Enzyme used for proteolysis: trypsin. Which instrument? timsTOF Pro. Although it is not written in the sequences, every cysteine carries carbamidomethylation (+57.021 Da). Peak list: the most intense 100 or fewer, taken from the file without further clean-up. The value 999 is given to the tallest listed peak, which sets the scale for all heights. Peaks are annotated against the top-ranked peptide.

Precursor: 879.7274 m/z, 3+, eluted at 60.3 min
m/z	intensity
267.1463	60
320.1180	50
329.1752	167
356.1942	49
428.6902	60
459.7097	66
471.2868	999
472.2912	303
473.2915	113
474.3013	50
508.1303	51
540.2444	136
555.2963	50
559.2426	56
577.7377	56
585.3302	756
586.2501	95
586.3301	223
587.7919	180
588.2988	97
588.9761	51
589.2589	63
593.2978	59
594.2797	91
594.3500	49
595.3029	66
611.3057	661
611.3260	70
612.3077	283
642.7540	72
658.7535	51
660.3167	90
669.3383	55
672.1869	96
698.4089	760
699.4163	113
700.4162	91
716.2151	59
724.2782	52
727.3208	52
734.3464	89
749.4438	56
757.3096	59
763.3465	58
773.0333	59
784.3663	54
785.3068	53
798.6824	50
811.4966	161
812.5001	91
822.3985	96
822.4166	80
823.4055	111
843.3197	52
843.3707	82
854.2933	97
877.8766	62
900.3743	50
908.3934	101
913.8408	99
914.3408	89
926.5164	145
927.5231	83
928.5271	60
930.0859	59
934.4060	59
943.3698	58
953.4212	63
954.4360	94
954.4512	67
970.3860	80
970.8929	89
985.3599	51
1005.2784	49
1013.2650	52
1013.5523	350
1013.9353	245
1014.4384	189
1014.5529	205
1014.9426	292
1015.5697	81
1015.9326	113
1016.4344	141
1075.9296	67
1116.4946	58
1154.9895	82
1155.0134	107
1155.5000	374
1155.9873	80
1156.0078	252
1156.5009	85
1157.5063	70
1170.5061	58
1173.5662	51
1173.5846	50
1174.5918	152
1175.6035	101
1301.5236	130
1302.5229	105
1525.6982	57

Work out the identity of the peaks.
329.1752,b3
471.2868,y4
472.2912,y4 iso1
473.2915,y4 iso2
585.3302,y5
586.3301,y5 iso1
593.2978,b6-H2O
594.2797,b6-NH3
611.3057,b6
612.3077,b6 iso1
660.3167,y11-NH3++
698.4089,y6
699.4163,y6 iso1
700.4162,y6 iso2
734.3464,y12++
811.4966,y7
812.5001,y7 iso1
822.4166,b8
908.3934,y15++
926.5164,y8
927.5231,y8 iso1
928.5271,y8 iso2
1013.5523,y9
1013.9353,y17++
1014.4384,y17++ iso1
1014.5529,y9 iso1
1014.9426,y17++ iso2
1155.0134,y20++
1170.5061,b11
1173.5846,y10
1301.5236,b12
1302.5229,b12 iso1

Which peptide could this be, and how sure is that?
NLTPNAPNMCGMYCSDLLNPNLK
Assignment confidence: firm, 99%

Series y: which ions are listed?
y4, y5, y6, y7, y8, y9, y10, y12, y15, y17 and y20.